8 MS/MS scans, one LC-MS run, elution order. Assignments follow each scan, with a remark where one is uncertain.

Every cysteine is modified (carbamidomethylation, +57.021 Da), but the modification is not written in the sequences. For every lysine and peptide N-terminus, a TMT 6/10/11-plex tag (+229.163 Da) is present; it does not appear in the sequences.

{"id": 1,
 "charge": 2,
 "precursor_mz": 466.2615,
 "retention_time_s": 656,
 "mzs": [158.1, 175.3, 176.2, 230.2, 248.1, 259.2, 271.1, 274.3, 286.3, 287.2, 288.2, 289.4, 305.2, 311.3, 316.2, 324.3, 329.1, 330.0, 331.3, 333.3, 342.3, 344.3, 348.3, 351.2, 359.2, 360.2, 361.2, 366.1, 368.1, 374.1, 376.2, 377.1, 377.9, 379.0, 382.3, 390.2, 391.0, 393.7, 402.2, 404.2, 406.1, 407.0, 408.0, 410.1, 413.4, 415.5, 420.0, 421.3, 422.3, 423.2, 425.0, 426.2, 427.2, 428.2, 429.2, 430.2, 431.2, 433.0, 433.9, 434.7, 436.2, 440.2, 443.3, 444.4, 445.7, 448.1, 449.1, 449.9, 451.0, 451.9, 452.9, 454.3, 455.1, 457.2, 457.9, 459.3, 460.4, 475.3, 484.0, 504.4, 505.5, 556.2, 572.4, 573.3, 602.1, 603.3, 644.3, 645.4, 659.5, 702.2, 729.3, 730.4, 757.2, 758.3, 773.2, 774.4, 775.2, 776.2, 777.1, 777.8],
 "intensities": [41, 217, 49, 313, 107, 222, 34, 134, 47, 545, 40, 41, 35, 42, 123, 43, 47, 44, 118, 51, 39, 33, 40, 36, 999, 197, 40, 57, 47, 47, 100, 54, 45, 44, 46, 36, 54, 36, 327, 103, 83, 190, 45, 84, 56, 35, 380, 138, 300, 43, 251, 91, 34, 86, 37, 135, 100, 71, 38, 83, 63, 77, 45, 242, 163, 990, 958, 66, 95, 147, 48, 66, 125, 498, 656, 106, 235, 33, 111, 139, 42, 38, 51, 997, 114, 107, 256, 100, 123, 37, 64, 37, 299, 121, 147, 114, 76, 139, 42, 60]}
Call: GANDGIR
Reliability: 0.45
Precursor neutral mass: 930.508 Da
Annotation: 158.1 is y1-NH3, 175.3 is y1, 259.2 is a1, 287.2 is b1, 454.3 is b3-H2O, 457.2 is precursor-H2O^2, 460.4 is y4, 556.2 is y5-H2O, 644.3 is b5

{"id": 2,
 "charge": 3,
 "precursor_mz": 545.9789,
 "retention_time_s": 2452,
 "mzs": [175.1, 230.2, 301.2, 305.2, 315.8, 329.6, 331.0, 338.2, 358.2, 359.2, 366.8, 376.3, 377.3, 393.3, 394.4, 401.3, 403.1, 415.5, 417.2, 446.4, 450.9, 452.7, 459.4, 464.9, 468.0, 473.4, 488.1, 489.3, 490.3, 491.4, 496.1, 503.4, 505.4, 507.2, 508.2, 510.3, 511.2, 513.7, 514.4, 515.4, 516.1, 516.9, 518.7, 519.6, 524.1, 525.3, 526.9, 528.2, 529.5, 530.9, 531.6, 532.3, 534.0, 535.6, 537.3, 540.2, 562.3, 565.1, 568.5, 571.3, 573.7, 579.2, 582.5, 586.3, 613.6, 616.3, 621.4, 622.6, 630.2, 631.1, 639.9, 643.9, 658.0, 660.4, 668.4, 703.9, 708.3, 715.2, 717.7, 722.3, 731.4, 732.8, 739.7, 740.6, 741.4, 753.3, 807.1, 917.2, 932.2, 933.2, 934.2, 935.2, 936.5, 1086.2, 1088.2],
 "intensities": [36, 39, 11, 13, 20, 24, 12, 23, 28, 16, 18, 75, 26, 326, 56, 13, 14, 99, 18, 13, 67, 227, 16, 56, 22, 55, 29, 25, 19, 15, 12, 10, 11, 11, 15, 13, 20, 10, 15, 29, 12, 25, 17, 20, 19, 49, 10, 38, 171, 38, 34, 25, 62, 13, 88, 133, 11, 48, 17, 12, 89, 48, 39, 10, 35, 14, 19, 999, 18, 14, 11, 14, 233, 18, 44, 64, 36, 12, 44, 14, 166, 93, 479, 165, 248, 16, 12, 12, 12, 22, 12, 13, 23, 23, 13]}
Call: AKGNVEADAFR
Reliability: 0.99
Molecular formula: C66[13C]8H120N18[15N]2O21; Theoretical neutral mass: 1634.9146 Da; Protein match: F-box only protein 22 (FBXO22, Q8NEZ5); Precursor neutral mass: 1634.915 Da
Annotation: 175.1 is y1, 358.2 is b3^2, 393.3 is y3, 394.4 is y3 13C, 415.5 is b4^2, 464.9 is b5^2, 529.5 is b6^2, 540.2 is precursor-H2O^3, 565.1 is b7^2, 579.2 is y5, 622.6 is b8^2, 658.0 is b9^2, 668.4 is y10^2, 708.3 is y6, 731.4 is b10^2

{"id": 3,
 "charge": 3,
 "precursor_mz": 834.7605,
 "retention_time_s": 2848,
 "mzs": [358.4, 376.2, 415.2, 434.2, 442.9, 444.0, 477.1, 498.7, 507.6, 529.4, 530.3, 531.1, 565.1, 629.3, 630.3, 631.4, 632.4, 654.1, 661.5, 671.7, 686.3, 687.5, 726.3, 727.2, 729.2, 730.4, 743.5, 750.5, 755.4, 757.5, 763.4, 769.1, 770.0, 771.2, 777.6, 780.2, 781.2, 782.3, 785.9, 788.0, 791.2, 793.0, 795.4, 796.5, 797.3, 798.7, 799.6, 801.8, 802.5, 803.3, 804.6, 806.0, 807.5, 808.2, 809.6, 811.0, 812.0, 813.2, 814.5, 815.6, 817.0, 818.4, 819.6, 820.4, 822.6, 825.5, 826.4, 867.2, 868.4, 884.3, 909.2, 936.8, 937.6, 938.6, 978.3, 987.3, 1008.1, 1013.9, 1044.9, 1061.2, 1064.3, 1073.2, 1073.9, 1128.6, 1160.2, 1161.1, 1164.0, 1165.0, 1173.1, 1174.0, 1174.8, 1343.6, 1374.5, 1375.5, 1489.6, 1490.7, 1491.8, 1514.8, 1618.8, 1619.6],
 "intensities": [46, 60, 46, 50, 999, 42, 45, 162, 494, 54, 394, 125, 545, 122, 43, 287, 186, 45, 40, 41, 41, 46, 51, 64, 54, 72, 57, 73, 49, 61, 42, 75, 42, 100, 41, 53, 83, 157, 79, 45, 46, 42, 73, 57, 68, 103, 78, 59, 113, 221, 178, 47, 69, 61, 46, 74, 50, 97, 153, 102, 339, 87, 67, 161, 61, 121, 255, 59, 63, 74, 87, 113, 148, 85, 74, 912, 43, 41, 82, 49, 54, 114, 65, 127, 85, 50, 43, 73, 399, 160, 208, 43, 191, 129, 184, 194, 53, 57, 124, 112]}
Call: QGDVGGTCGVVDDEPRPTGK
Reliability: 0.99
Molecular formula: C98[13C]8H174N28[15N]2O37S; Theoretical neutral mass: 2501.2586 Da; Protein match: A disintegrin and metalloproteinase with thrombospondin motifs 1 (ADAMTS1, Q9UHI8); Precursor neutral mass: 2501.260 Da
Annotation: 376.2 is y1, 442.9 is y6^2, 507.6 is y7^2, 530.3 is b3, 531.1 is b3 13C, 565.1 is y8^2, 629.3 is b4, 631.4 is y4, 686.3 is b5, 743.5 is b6, 826.4 is b7-H2O, 909.2 is y15^2, 937.6 is y16^2, 987.3 is y17^2, 1044.9 is y18^2, 1073.2 is y19^2, 1128.6 is y8, 1374.5 is b12, 1375.5 is b12 13C, 1489.6 is b13, 1490.7 is b13 13C, 1618.8 is b14, 1619.6 is b14 13C

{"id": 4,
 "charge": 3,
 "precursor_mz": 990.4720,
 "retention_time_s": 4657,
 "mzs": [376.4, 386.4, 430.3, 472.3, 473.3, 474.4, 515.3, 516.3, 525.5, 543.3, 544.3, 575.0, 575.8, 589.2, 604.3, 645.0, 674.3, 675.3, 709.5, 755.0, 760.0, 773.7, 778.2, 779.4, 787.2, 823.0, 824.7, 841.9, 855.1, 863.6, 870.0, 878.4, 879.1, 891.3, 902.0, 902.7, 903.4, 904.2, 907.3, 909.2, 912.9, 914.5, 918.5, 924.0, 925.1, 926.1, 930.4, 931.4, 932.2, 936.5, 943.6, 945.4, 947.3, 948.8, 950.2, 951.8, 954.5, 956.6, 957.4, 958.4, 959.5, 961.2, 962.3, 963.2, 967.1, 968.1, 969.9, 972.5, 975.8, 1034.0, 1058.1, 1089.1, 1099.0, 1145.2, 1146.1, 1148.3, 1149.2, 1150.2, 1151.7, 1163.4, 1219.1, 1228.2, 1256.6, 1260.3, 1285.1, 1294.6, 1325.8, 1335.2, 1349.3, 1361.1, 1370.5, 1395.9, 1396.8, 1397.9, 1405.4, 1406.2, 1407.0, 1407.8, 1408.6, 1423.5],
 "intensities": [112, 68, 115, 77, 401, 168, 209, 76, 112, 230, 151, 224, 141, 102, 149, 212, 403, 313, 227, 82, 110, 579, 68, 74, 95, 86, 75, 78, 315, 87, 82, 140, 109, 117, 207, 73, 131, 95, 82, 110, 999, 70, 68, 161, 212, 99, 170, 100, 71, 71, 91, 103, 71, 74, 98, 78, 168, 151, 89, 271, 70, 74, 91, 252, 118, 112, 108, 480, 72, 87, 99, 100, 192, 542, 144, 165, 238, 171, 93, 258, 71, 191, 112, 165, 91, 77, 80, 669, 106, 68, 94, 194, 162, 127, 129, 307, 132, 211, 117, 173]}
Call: APTKESSEEEYDSGVEEEGWPR
Reliability: 0.99
Molecular formula: C122[13C]8H195N29[15N]2O48; Theoretical neutral mass: 2968.3980 Da; Protein match: ATP-dependent clpX-like chaperone, mitochondrial (CLPX, O76031); Precursor neutral mass: 2968.394 Da
Annotation: 515.3 is y4, 516.3 is y4 13C, 645.0 is b8^2, 709.5 is b9^2, 773.7 is b10^2, 855.1 is b11^2, 912.9 is b12^2, 947.3 is b13-H2O^2, 956.6 is b13^2, 975.8 is b14-H2O^2, 1099.0 is b16^2, 1145.2 is y10, 1146.1 is y10 13C, 1163.4 is b17^2, 1219.1 is b18-H2O^2, 1228.2 is b18^2, 1256.6 is b19^2, 1260.3 is y11, 1335.2 is y21^2, 1423.5 is y12

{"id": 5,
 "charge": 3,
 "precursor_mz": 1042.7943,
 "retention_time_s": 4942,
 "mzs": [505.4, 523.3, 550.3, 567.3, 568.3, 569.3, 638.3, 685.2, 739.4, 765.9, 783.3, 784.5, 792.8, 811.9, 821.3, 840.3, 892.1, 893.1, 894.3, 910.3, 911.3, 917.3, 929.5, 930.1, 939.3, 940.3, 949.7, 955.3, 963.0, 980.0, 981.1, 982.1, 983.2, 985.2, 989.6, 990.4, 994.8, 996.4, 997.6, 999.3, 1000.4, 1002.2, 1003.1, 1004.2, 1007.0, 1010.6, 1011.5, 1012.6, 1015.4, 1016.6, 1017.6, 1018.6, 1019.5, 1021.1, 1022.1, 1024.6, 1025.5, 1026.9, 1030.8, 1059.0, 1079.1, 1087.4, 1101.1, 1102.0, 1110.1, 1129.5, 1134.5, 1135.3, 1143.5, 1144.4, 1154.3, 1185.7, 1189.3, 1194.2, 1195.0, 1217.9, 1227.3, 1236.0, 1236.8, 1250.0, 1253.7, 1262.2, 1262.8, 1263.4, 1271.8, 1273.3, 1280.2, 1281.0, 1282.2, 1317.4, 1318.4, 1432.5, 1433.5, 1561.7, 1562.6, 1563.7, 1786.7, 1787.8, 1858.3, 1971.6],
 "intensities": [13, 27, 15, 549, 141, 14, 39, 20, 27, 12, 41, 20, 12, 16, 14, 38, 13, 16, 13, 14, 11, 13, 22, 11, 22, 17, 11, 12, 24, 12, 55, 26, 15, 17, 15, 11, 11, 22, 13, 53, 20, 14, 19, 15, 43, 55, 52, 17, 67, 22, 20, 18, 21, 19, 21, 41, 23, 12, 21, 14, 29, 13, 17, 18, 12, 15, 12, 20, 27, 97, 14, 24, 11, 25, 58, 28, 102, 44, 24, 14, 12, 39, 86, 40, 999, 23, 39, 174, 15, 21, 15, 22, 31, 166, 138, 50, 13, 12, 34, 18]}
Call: MCYQCESEDEPQADGSGLTTAPPTPR
Reliability: 0.90
Molecular formula: C125[13C]4H201N34[15N]O49S3; Theoretical neutral mass: 3125.3579 Da; Protein match: Vezatin (VEZT, Q9HBM0); Precursor neutral mass: 3125.361 Da
Annotation: 567.3 is y5, 568.3 is y5 13C, 638.3 is y6, 739.4 is y7, 783.3 is y16^2, 840.3 is y8, 929.5 is b13^2, 1010.6 is y10, 1015.4 is b15^2, 1144.4 is b18^2, 1185.7 is b19-H2O^2, 1236.0 is b20-H2O^2, 1271.8 is b21-H2O^2, 1281.0 is b21^2, 1317.4 is b8, 1318.4 is b8 13C, 1432.5 is b9, 1561.7 is b10, 1562.6 is b10 13C

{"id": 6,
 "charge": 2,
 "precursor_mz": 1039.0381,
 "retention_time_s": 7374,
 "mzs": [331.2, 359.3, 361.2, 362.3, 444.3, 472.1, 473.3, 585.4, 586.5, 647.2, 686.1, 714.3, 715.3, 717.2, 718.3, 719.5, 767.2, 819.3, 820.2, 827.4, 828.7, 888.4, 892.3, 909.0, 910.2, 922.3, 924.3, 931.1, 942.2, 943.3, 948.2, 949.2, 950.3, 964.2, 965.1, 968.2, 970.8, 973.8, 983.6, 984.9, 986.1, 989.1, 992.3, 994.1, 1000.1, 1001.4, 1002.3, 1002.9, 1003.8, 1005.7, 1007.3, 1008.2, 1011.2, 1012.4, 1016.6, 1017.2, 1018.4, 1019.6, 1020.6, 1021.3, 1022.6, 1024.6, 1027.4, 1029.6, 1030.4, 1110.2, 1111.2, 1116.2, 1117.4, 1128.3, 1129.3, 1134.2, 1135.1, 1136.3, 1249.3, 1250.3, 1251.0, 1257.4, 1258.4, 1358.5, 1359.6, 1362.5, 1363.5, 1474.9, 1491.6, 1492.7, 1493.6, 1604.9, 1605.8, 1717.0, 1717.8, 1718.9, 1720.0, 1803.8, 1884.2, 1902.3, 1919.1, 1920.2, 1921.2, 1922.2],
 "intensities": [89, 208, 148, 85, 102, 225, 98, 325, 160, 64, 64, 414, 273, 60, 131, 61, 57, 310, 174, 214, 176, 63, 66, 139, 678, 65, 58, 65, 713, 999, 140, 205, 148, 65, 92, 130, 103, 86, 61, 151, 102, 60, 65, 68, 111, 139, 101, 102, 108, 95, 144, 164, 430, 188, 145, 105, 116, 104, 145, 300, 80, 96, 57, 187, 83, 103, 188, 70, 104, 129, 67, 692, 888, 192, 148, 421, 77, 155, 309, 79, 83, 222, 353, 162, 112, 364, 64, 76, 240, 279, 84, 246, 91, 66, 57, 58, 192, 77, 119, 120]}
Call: ELLELDSVETGGQDSVR at M+1
Reliability: 0.90
Molecular formula: C84[13C]4H147N22[15N]O34; Theoretical neutral mass: 2075.0585 Da; Precursor neutral mass: 2076.062 Da (M+1 peak)
Annotation: 331.2 is a1, 361.2 is y3, 444.3 is a2, 472.1 is b2, 585.4 is b3, 586.5 is b3 13C, 714.3 is b4, 718.3 is y7, 719.5 is y7 13C, 819.3 is y8, 820.2 is y8 13C, 827.4 is b5, 924.3 is b6-H2O, 948.2 is y9, 1001.4 is a7, 1029.6 is precursor-H2O^2, 1117.4 is y11-NH3, 1358.5 is b10, 1359.6 is b10 13C, 1362.5 is y13, 1491.6 is y14

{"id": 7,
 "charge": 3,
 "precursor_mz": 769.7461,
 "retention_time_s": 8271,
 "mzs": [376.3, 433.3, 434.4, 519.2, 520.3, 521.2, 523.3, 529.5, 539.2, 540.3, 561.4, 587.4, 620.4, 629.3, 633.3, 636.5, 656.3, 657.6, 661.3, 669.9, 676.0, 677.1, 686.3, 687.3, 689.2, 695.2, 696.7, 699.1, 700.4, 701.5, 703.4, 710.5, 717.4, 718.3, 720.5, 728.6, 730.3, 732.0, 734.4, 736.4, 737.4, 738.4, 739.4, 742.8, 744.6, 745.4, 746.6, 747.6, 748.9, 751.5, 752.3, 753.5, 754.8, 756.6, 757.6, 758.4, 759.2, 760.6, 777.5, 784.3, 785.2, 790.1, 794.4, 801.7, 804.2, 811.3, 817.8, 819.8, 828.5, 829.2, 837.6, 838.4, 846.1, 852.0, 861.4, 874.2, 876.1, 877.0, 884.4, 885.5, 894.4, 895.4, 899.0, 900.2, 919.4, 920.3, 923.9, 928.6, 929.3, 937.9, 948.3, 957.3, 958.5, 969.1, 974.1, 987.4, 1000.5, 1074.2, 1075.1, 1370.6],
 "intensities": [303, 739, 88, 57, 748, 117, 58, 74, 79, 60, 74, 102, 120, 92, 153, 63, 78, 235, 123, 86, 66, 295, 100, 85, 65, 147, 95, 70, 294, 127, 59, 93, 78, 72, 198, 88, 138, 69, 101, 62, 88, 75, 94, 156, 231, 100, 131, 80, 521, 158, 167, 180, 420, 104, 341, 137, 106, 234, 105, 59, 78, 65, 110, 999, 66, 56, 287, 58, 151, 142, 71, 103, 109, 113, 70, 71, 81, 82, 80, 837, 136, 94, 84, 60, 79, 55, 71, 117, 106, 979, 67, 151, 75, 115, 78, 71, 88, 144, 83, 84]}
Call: DLELTPNSGTLCGSLSGK
Reliability: 0.99
Molecular formula: C92[13C]8H169N23[15N]2O34S; Theoretical neutral mass: 2306.2194 Da; Protein match: MAGUK p55 subfamily member 2 (MPP2, Q14168); Precursor neutral mass: 2306.216 Da
Annotation: 376.3 is y1, 433.3 is y2, 434.4 is y2 13C, 520.3 is y3, 521.2 is y3 13C, 587.4 is b3, 620.4 is b10-H2O^2, 629.3 is b10^2, 633.3 is y4, 686.3 is b11^2, 700.4 is b4, 701.5 is b4 13C, 703.4 is y5-NH3, 720.5 is y5, 777.5 is y6, 794.4 is b13^2, 838.4 is b14^2, 885.5 is b15-H2O^2, 894.4 is b15^2, 937.9 is b16^2

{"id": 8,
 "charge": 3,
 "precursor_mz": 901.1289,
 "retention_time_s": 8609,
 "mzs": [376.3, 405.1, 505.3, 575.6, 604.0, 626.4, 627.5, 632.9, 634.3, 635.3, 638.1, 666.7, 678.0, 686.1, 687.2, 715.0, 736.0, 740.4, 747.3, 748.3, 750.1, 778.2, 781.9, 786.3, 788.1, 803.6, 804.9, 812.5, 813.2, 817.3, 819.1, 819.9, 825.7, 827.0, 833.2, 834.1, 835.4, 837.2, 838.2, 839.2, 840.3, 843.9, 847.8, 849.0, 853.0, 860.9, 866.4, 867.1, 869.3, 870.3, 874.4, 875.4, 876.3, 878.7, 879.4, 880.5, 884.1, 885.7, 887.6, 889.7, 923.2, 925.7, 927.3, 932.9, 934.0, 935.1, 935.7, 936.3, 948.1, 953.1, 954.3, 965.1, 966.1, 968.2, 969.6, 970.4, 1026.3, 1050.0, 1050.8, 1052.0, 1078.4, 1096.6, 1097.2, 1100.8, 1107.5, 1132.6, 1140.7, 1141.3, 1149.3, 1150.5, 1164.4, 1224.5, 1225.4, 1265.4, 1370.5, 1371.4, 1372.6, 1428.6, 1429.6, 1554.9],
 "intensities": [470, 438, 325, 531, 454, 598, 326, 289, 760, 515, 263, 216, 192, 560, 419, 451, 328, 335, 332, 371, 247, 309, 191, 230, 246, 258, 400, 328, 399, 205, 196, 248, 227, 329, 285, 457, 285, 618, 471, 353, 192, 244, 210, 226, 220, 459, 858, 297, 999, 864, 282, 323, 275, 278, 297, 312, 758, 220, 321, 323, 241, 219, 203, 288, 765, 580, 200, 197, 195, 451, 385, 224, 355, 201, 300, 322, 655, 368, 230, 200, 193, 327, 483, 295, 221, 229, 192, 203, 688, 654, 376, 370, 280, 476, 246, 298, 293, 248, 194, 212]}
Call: QM(+15.99)NMSPPPGNAGPVIMSIEEK
Reliability: 0.65
Close rivals: QMNM(+15.99)SPPPGNAGPVIMSIEEK 0.30
The peaks do not settle the modification site.
Precursor neutral mass: 2700.365 Da
Annotation, assuming the first: 376.3 is y1, 505.3 is y2, 634.3 is y3, 666.7 is y10^2, 686.1 is b11^2, 747.3 is y4, 750.1 is b4, 812.5 is b14^2, 817.3 is y5-NH3, 819.1 is b5-H2O, 834.1 is y5, 837.2 is b5, 869.3 is b15^2, 932.9 is y16^2, 965.1 is y6, 1078.4 is y7, 1370.5 is b11

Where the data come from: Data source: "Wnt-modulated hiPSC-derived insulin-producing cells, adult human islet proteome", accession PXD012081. In terms of species, the sample is from Homo sapiens. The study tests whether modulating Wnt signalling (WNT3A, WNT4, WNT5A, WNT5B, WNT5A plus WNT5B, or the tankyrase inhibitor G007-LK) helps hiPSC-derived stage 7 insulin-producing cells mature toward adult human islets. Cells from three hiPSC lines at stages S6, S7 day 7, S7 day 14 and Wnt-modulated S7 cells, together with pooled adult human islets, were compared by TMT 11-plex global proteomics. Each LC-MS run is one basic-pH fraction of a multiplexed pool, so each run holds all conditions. Conditions of this sample: run type: fraction series; material: hiPSC-derived pancreatic endocrine cells and adult pancreatic islets (mixed in TMT pool); extract: basic pH reversed-phase peptide fraction. Proteins were digested with trypsin. Measured on Orbitrap Fusion (CID). Fragment tolerance: 0.5 m/z.